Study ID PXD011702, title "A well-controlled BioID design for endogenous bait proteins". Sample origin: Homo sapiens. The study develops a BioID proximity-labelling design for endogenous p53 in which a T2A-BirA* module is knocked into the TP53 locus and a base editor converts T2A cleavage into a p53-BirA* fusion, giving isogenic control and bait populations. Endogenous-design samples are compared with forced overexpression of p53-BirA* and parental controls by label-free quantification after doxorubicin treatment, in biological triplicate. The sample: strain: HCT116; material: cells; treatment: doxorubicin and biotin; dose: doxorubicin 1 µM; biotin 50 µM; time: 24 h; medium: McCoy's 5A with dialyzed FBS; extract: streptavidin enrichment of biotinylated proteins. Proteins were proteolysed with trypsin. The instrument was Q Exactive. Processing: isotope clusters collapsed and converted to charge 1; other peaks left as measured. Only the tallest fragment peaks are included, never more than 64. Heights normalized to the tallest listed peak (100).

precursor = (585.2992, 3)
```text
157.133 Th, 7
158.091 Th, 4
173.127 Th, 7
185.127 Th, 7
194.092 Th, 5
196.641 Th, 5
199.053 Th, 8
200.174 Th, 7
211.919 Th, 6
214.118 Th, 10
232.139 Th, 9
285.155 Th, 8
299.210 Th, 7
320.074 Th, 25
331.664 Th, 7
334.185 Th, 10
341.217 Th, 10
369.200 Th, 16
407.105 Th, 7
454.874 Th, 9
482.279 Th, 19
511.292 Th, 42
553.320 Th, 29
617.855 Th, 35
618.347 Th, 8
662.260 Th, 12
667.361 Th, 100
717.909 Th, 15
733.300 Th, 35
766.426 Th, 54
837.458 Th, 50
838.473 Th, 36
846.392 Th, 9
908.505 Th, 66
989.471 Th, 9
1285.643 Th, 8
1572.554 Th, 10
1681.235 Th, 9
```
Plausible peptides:
1. C[Cysteinyl]PSIAAAIAAVNALHGR (fairly confident)
Modifications: cysteinylation on C1 | Matched intensity: 79% | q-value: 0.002 | Organism: Homo sapiens
Ions assigned:
667.361,y6
908.505,y9
766.426,y7
837.458,y8
511.292,y10++
733.300,b7
617.855,y13++
553.320,y5
320.074,b2
482.279,y4
369.200,y3
717.909,y15++
662.260,b6
214.118,VN internal
334.185,y6++
232.139,y2
846.392,b8
285.155,AVN internal
407.105,b3
157.133,IA-CO internal
185.127,IA internal
158.091,y1-NH3